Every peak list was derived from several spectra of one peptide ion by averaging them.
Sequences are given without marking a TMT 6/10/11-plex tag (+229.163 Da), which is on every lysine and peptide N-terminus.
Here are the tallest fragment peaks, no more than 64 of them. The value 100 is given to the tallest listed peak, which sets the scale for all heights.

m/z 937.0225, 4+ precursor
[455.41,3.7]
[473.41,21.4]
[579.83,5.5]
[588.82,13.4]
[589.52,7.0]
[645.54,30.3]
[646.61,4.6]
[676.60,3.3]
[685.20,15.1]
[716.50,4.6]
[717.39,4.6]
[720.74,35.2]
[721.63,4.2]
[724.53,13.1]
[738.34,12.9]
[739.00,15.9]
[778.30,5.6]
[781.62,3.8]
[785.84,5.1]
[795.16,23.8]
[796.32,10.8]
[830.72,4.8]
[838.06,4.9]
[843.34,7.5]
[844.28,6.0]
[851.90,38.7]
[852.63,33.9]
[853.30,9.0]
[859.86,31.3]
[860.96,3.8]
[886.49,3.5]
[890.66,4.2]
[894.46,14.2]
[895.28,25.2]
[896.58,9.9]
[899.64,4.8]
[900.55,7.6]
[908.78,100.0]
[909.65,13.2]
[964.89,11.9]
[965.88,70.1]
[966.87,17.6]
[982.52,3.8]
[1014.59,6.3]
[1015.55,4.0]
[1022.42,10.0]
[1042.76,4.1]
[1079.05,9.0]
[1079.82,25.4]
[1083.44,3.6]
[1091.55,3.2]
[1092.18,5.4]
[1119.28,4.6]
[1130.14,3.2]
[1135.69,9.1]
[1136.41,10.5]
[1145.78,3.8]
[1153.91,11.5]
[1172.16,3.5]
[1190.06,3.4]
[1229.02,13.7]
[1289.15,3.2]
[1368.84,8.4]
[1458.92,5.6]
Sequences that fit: {"EGAHTAVSHGLWLNIPDYDAPTQLVKPK": "99%"}
Calculated mass: 3744.0608 Da
Intensity explained: 58%
Cleavages seen: 13 of 27
Organism: Zea mays
Stretches of unproven order: E1-V7, H9-G10, P16-D17, Y18-D19, P21-Q23, L24-K26, P27-K28
Fragment ions: 473.41 y2, 588.82 b10++, 645.54 b11++, 685.20 y8++, 720.74 y9++, 738.34 b12++, 795.16 b13++, 851.90 b14++, 859.86 y11++, 895.28 b7, 908.78 b15++, 965.88 y13++, 982.52 b8, 1014.59 b17++, 1022.42 y14++, 1042.76 y5, 1079.05 y15++, 1135.69 y16++, 1153.91 b19++, 1368.84 y8

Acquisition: The sample was obtained from Zea mays. Peptide fragmentation: CID. Low-resolution MS/MS; allow 0.5 m/z on fragment masses.